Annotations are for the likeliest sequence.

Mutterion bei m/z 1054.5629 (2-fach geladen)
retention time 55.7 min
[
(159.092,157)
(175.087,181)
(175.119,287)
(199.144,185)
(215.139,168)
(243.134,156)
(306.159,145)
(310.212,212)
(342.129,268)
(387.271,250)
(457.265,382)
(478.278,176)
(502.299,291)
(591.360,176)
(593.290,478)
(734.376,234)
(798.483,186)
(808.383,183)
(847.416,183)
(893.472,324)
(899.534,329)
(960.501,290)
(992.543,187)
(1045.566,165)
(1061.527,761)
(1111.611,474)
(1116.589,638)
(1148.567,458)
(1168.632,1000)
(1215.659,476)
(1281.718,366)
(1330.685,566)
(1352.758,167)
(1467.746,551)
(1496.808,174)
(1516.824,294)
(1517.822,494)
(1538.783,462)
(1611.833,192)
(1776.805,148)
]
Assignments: y1 +R (175.119), y3 +IV (387.271), y4 +D (502.299), y7 +TED (847.416), y8 +L (960.501), y10 +GV (1116.589), y11 +V (1215.659), y12 +D (1330.685), y13 +H (1467.746), y13++ (734.376), y14 +A (1538.783), b2 +LT (215.139), b4 +LE (457.265), b8 (893.472), b9 +V (992.543), b3-H2O (310.212), precursor-H2O++ (1045.566), int. LE (243.134)
Proposed sequence: LTLEIAHDVGVLTEDDIVR (high)
Monoisotopic mass: 2107.1161 Da
Intensity explained: 45%
Backbone bonds with an ion: 12 of 18
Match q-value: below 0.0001
Protein: DNA-directed RNA polymerase subunit beta (rpoB, Q0RRT0)
Species: Frankia alni
Neutral mass: 2107.111 Da
Residues whose order the peaks leave open: L1-T2, L3-E4, G10-V11, T13-D15, I17-V18
Likely also present: FWPEDTWSPGVSQPSFDK/2 at m/z 1055.48, with y5 (593.290), y7 (808.383), y10 (1061.527), y16 (1776.805)

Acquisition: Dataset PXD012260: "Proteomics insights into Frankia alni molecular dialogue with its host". This one is from Frankia alni ACN14a. Sample details: strain: ACN14a. The peptides result from digestion with trypsin. MS used: Q Exactive.